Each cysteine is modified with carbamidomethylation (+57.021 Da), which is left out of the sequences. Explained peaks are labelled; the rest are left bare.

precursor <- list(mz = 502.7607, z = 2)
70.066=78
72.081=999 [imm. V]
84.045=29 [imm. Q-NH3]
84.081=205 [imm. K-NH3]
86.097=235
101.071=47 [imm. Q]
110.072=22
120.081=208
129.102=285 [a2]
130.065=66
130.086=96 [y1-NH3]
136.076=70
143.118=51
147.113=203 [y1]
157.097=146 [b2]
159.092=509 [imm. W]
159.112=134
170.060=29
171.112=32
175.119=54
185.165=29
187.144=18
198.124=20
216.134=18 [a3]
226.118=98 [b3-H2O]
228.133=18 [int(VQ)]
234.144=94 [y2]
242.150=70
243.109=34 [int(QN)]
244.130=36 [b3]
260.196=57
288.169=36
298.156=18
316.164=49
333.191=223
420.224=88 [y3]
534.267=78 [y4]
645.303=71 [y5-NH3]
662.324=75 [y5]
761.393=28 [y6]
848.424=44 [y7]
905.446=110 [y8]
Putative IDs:
* VGSVQNWSK - 99%
Molecular formula: C44H69N13O14; Theoretical neutral mass: 1003.5087 Da; Matched intensity: 69%; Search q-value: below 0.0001; From protein: Aluminum induced protein with YGL and LRDR motifs (At3g22850, Q9LIL3); Protein's organism: Arabidopsis thaliana; Precursor neutral mass: 1003.507 Da; Order taken from the database: none

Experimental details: The analysed material came from Arabidopsis thaliana. Sample conditions: strain: Col-0; material: roots; treatment: naphthyl acetic acid; dose: 5 µM; time: 3 days after treatment (17 days growth); medium: 0.3x Murashige and Skoog, 1% sucrose, liquid; extract: anti-GFP co-immunoprecipitation of crosslinked microsomes. The digestion used trypsin. Recorded on Q Exactive.